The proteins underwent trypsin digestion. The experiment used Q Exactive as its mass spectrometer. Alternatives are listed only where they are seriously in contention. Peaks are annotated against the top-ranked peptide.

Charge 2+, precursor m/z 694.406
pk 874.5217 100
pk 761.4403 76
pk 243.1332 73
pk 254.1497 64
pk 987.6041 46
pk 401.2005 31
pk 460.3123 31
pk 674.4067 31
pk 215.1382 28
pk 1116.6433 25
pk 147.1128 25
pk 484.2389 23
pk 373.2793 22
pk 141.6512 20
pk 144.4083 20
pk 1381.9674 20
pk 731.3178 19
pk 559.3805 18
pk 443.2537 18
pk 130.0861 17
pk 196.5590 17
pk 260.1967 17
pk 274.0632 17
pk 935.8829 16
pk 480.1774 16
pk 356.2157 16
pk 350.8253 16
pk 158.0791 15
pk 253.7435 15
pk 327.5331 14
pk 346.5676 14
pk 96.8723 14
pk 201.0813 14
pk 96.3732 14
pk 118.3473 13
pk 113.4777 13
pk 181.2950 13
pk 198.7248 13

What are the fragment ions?
ion	m/z
y1	147.11
y2	260.20
y3	373.28
y4	460.31
y5	559.38
y6	674.41
y7	761.44
y8	874.52
y9	987.60
y10	1116.64
b4	401.20
y1-NH3	130.09
b3-H2O	254.15
TI internal	215.14
IE internal	243.13
IEI internal	356.22

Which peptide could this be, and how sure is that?
GTIEILSDVSLIK (secure, 99%)